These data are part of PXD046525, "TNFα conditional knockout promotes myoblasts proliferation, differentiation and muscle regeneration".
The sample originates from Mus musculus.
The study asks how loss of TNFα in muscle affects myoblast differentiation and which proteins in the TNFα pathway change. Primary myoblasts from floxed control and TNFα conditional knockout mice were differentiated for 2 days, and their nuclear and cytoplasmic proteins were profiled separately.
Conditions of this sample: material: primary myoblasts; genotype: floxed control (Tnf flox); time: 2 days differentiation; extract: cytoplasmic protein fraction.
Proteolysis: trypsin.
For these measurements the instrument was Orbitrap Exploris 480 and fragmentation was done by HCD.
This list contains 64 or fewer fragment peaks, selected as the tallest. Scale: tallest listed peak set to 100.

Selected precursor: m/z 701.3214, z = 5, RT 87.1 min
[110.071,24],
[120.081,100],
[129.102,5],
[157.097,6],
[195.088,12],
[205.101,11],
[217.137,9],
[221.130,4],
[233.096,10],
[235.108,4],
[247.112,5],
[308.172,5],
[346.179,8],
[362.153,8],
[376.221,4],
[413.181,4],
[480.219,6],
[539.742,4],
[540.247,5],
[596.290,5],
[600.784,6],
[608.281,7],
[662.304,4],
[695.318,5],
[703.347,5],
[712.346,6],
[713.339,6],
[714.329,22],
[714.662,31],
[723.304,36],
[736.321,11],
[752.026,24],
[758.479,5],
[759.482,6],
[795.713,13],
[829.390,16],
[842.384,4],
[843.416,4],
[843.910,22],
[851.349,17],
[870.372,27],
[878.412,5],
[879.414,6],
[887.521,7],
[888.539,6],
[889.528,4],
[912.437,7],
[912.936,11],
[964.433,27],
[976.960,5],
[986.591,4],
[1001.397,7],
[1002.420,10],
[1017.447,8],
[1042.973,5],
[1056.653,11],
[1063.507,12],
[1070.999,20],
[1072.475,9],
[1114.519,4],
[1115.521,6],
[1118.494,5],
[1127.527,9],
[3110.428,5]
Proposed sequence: GHLGDQDFFTMIGMEHPELFHVLDC(cam)TWNR, firm, 99%
PTMs: carbamidomethylation on C25
Chemical formula: C156H224N42O45S3
Monoisotopic mass: 3501.5693 Da
Precursor error: +0.4 ppm
Cleavages seen: 19 of 28
Observed mass: 3501.571 Da
Order not fixed by the main ion series: G1-H2, G4-D5, P17-F20, C25-R29
Fragment assignments:
[110.071,24] (imm. H),
[120.081,100] (imm. F),
[129.102,5] (unassigned),
[157.097,6] (unassigned),
[195.088,12] (b2),
[205.101,11] (int. TM-CO),
[217.137,9] (unassigned),
[221.130,4] (unassigned),
[233.096,10] (int. TM),
[235.108,4] (unassigned),
[247.112,5] (unassigned),
[308.172,5] (b3),
[346.179,8] (int. TMI),
[362.153,8] (b7 2+),
[376.221,4] (unassigned),
[413.181,4] (unassigned),
[480.219,6] (b5),
[539.742,4] (unassigned),
[540.247,5] (unassigned),
[596.290,5] (unassigned),
[600.784,6] (y9 2+),
[608.281,7] (b6),
[662.304,4] (unassigned),
[695.318,5] (y16 3+),
[703.347,5] (unassigned),
[712.346,6] (unassigned),
[713.339,6] (unassigned),
[714.329,22] (y17 3+),
[714.662,31] (y17 3+ 13C),
[723.304,36] (b7),
[736.321,11] (y5),
[752.026,24] (y18 3+),
[758.479,5] (unassigned),
[759.482,6] (unassigned),
[795.713,13] (y19 3+),
[829.390,16] (y20 3+),
[842.384,4] (a8),
[843.416,4] (unassigned),
[843.910,22] (y13 2+),
[851.349,17] (y6),
[870.372,27] (b8),
[878.412,5] (y21 3+),
[879.414,6] (unassigned),
[887.521,7] (unassigned),
[888.539,6] (unassigned),
[889.528,4] (unassigned),
[912.437,7] (y14 2+),
[912.936,11] (y14 2+ 13C),
[964.433,27] (y7),
[976.960,5] (y15 2+),
[986.591,4] (unassigned),
[1001.397,7] (unassigned),
[1002.420,10] (unassigned),
[1017.447,8] (b9),
[1042.973,5] (unassigned),
[1056.653,11] (unassigned),
[1063.507,12] (y8),
[1070.999,20] (y17 2+),
[1072.475,9] (unassigned),
[1114.519,4] (unassigned),
[1115.521,6] (unassigned),
[1118.494,5] (b10),
[1127.527,9] (y18 2+),
[3110.428,5] (unassigned)